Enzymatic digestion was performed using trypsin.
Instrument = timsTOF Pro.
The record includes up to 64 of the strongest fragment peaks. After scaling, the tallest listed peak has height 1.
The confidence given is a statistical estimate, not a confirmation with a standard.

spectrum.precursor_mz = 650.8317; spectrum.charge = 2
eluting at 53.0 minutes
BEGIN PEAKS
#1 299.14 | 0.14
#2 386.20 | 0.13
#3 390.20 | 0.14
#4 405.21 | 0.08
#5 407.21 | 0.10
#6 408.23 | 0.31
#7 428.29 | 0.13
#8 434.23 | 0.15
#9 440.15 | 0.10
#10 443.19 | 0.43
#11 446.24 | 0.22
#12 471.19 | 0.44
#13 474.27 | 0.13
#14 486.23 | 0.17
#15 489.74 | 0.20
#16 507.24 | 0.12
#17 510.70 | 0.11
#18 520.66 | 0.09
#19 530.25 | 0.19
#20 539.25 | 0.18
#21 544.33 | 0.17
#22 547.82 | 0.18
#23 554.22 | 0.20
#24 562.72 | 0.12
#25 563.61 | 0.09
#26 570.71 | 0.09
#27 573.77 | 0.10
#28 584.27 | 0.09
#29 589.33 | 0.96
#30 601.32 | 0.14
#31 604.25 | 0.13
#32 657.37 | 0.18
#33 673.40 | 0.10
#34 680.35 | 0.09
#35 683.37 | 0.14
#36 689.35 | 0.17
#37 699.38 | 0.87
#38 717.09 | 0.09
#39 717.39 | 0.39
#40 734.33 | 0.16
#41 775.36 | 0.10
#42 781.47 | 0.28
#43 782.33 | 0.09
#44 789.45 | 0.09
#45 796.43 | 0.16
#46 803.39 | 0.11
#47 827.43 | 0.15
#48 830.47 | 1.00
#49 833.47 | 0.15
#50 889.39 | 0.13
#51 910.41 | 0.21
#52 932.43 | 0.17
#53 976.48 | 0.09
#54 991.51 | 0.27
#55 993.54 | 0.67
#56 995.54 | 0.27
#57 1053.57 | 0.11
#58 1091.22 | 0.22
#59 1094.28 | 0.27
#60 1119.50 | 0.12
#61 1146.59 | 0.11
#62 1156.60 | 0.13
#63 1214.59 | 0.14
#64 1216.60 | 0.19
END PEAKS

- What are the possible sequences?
  SGYYIQPTLMK 0.99

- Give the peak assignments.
  int(YIQ) (405.21), b4+ (471.19), y4-H2O+ (474.27), b5+ (584.27), y5+ (589.33), y6-H2O+ (699.38), y6+ (717.39), y7+ (830.47), b8+ (910.41), y8+ (993.54), y9+ (1156.60)

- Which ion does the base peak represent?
  m/z 830.47 is y7+: the last 7 residues (IQPTLMK), charge 1+.

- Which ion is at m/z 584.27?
  m/z: 584.27 | Ion: b5+ | Description: the first 5 residues (SGYYI), charge 1+

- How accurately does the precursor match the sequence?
  With a calculated m/z of 650.8339, the error comes to -3.4 ppm.